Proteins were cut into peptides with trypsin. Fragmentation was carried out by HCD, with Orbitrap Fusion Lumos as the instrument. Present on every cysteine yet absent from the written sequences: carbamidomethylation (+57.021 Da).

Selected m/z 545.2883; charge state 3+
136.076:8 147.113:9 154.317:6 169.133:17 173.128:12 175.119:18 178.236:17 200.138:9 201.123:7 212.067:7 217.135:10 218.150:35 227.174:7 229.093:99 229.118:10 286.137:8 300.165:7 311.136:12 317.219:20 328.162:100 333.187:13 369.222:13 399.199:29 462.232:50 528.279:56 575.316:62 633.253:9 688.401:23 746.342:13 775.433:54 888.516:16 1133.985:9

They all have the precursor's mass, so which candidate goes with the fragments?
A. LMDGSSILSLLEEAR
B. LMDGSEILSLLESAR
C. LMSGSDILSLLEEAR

Answer: B
b and y ions matched: 1 for A, 9 for B and 1 for C.

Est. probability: 0.99
Annotation:
m/z 175.119: y1
m/z 333.187: y3
m/z 462.232: y4
m/z 575.316: y5
m/z 688.401: y6
m/z 775.433: y7
m/z 888.516: y8
m/z 633.253: b6
m/z 746.342: b7
m/z 217.135: a2